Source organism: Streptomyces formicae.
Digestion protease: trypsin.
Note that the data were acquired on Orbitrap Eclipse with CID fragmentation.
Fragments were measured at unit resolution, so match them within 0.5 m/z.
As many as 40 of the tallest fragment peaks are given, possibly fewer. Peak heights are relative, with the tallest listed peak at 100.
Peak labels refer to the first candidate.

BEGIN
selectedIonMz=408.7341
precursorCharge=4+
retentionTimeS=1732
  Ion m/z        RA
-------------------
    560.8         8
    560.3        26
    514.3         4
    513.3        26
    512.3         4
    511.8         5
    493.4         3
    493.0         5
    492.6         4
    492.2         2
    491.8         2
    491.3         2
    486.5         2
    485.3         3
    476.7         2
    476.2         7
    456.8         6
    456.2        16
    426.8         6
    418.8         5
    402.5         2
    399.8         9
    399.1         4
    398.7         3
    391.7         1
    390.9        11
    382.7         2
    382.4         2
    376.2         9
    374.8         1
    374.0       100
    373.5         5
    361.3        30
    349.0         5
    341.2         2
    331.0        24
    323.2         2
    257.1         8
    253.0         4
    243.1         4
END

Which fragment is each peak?
374.0: y8^3, 361.3: y4^2, 560.3: y8^2, 513.3: b2 or b8^2, 456.2: b6^2, 376.2: b1, 511.8: y7^2, 418.8: y5^2

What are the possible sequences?
[TMTpro]-AHPADDGGK[TMTpro]R
ID confidence: secure
Other contenders: none close

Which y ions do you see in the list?
y4, y5, y7 and y8.